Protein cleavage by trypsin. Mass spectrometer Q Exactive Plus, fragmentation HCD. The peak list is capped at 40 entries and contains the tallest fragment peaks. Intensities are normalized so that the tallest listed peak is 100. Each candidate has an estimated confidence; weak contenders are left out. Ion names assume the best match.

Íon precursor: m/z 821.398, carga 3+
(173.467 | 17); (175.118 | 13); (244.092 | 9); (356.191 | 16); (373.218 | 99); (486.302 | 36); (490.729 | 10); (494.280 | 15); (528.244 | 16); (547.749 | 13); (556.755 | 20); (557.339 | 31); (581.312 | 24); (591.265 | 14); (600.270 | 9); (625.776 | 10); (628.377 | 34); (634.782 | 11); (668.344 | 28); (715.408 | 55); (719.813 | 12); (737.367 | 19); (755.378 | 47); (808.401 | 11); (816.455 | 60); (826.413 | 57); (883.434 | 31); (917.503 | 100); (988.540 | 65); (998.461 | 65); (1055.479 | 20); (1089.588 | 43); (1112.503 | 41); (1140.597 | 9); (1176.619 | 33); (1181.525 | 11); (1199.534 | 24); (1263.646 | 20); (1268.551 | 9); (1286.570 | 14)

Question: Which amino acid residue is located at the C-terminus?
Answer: R, arginine.

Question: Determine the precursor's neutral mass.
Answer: 2461.172 Da, calculated as (m/z − 1.00728) × 3.

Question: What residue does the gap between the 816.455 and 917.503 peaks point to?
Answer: The difference is 101.048, which corresponds to threonine (T), residue mass 101.048.

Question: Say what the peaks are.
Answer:
175.118  y(1)
244.092  internal AGD
356.191  y(3)-NH3
373.218  y(3)
486.302  y(4)
494.280  b(2)
557.339  y(5)
581.312  b(3)
628.377  y(6)
668.344  b(4)
715.408  y(7)
737.367  b(5)-H2O
755.378  b(5)
808.401  b(6)-H2O
816.455  y(8)
826.413  b(6)
883.434  b(7)
917.503  y(9)
988.540  y(10)
998.461  b(8)
1055.479  b(9)
1089.588  y(11)
1112.503  b(10)
1176.619  y(12)
1181.525  b(11)-H2O
1199.534  b(11)
1263.646  y(13)
1268.551  b(12)-H2O
1286.570  b(12)

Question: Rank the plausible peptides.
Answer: [TMT6plex]-TYSSSAGDGGSSSTATTSAALPTR [confident]

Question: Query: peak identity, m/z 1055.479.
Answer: m/z 1055.479 is labelled b(9), which refers to the first 9 residues (TYSSSAGDG), charge 1+.

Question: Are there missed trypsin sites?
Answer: No, none.

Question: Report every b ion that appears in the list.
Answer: b2, b3, b4, b5, b6, b7, b8, b9, b10, b11 and b12.